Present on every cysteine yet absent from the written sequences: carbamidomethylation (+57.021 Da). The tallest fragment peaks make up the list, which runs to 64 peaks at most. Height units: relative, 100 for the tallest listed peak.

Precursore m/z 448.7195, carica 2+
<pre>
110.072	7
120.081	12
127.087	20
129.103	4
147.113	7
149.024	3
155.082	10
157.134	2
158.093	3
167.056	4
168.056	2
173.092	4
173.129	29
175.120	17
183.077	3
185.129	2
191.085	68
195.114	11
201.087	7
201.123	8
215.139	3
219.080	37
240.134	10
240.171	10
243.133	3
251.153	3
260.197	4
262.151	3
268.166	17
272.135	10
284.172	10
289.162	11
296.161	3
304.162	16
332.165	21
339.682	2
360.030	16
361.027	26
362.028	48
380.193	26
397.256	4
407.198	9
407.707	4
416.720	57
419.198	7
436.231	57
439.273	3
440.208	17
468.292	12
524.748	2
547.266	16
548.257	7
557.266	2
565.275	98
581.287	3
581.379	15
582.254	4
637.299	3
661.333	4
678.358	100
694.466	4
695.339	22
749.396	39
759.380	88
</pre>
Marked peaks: [(678.358, "y5"), (565.275, "y4"), (191.085, "a2"), (436.231, "y3"), (416.720, "precursor-CH4SO²⁺"), (749.396, "y6"), (219.080, "b2"), (332.165, "b3"), (268.166, "b3-CH4SO"), (175.120, "y1"), (440.208, "precursor-NH3²⁺"), (547.266, "y4-H2O"), (120.081, "imm. F"), (289.162, "y2"), (155.082, "b2-CH4SO"), (272.135, "y2-NH3"), (661.333, "y5-NH3"), (243.133, "internal LE"), (215.139, "internal LE-CO"), (158.093, "y1-NH3"), (157.134, "internal AL-CO"), (339.682, "y5²⁺"), (185.129, "internal AL")]
Peptide candidates:
* M[Oxidation]ALEFNR: 0.99
Mods: oxidation on M1 | Source protein: TNFAIP3-interacting protein 1 (TNIP1, Q15025) | Organism: Homo sapiens

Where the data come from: Sample source (organism): Homo sapiens. The sample was digested using trypsin. MS2 fragmentation method: HCD.